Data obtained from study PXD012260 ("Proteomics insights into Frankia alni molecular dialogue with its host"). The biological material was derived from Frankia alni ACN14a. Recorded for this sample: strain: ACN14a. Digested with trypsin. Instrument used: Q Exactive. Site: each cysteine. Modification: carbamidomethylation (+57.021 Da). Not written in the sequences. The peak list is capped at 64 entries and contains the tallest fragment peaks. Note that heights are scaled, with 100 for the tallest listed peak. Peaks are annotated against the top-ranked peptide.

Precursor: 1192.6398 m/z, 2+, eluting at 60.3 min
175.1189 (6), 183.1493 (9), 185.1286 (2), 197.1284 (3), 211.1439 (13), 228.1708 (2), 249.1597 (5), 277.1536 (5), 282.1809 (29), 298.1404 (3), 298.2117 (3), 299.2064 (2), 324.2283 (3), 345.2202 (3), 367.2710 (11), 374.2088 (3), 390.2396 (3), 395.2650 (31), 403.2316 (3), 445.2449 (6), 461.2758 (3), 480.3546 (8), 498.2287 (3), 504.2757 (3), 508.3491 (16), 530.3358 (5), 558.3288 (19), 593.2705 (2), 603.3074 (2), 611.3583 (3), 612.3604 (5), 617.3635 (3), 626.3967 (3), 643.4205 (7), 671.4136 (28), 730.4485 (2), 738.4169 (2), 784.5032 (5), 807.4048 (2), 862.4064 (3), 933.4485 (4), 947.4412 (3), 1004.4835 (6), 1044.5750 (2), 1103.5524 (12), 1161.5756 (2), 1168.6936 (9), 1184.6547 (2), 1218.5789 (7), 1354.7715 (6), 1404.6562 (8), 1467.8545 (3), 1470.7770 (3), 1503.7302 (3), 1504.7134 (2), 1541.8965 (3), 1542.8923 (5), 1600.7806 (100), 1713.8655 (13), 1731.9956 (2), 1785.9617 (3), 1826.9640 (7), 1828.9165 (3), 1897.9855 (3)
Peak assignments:
* 175.1189 = y1
* 183.1493 = internal-IP-CO
* 185.1286 = internal-LA
* 197.1284 = internal-PV
* 211.1439 = internal-IP
* 249.1597 = a2
* 277.1536 = b2
* 282.1809 = internal-PLA
* 298.2117 = internal-LAL
* 324.2283 = internal-IPL
* 374.2088 = b3
* 395.2650 = internal-IPLA
* 403.2316 = y3
* 508.3491 = internal-PLALL
* 530.3358 = a5
* 558.3288 = b5
* 603.3074 = y5
* 643.4205 = a6
* 671.4136 = b6
* 784.5032 = b7
* 862.4064 = y7
* 933.4485 = y8
* 1004.4835 = y9
* 1103.5524 = y10
* 1218.5789 = y11
* 1404.6562 = y12
* 1503.7302 = y13
* 1600.7806 = y14
* 1713.8655 = y15
* 1826.9640 = y16
* 1897.9855 = y17
Match: YIPLALLPVWDVAACVAEVER
Confidence: 99%
Molecular formula: C111H174N26O30S | Calculated mass: 2383.2610 Da | Error: +1.7 ppm | Matched intensity: 75% | Cleavages seen: 16 of 20 | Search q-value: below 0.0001 | Protein: Amidohydrolase-related domain-containing protein (FRAAL3131, Q0RL30) | Location: 132-152 | Taxon: Frankia alni | Observed mass: 2383.265 Da